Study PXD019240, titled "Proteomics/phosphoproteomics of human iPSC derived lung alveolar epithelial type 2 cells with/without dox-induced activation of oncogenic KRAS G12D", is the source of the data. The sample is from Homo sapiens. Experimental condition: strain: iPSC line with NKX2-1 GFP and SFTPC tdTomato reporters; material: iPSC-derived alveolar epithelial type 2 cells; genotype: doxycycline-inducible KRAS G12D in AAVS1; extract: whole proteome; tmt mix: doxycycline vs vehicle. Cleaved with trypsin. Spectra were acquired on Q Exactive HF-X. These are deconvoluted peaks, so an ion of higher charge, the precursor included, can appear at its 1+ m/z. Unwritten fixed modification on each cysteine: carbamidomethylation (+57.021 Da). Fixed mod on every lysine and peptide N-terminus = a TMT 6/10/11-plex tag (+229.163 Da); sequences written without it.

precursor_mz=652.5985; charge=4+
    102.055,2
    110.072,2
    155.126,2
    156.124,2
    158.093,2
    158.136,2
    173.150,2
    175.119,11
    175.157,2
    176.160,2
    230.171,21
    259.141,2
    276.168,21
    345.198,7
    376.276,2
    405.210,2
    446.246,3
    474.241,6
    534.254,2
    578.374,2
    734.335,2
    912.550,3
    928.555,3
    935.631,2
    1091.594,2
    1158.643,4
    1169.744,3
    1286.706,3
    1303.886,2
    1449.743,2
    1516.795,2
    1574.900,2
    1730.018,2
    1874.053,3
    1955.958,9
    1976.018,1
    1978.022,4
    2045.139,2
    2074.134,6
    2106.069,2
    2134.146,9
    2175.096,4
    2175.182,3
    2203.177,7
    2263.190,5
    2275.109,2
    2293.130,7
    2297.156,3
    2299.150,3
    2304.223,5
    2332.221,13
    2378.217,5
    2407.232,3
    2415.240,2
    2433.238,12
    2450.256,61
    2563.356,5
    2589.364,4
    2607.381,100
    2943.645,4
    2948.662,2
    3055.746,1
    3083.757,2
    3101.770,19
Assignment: DEPKTEQTEKAEEETR 99%
Mods: only the fixed ones
Calculated monoisotopic mass: 2606.3644 Da
Precursor mass error: +0.2 ppm
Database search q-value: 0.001
Source protein: GRB10-interacting GYF protein 2 (GIGYF2, Q6Y7W6)
Organism: Homo sapiens
Measured neutral mass: 2606.365 Da
Fragment ions: 102.06 -> imm(E), 158.09 -> y1-NH3, 175.12 -> y1, 230.17 -> cleaved tag, 259.14 -> y2-NH3, 276.17 -> y2, 345.20 -> b1, 405.21 -> y3, 446.25 -> a2, 474.24 -> b2, 534.25 -> y4, 734.34 -> y6, 928.56 -> b4, 1091.59 -> y7, 1158.64 -> b6, 1286.71 -> b7, 1449.74 -> y10, 1516.80 -> b9, 1874.05 -> b10, 2074.13 -> b12, 2134.15 -> y14, 2175.18 -> a13, 2203.18 -> b13, 2263.19 -> y15, 2304.22 -> a14, 2332.22 -> b14, 2415.24 -> b15-H2O, 2607.38 -> precursor